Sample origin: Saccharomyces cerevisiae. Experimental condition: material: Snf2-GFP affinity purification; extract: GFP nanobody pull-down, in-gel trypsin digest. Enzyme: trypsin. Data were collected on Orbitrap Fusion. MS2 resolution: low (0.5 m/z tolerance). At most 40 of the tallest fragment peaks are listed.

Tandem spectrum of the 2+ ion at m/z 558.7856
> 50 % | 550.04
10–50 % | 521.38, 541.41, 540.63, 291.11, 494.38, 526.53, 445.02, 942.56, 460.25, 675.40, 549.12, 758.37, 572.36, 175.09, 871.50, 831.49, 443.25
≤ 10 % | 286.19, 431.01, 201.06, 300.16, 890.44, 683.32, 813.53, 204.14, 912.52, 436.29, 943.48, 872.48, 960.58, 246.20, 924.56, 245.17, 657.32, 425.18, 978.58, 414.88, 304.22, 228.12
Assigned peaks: y1 +R 175.09 | y2 +E 304.22 | y3 +R 460.25 | y6(2+) +LE[+57.0215]E 445.02 | y7(2+) +V 494.38 | b5 657.32 | b6 +R 813.53 | b7 +E 942.56 | y3-NH3 443.25 | y4-NH3 572.36 | y5-NH3 758.37 | y6-NH3 871.50 | b7-H2O 924.56 | a2 201.06 | y2-H2O or y4-H2O(2+) 286.19 | precursor-H2O(2+) 550.04 | y6-NH3 isotope 872.48 | b7 isotope 943.48
What it could be:
1. EVLE[+57.0215]ERER (0.45)
2. EVLEE[+57.0215]RER (0.10)
Localization is not certain.
Precursor neutral mass: 1115.557 Da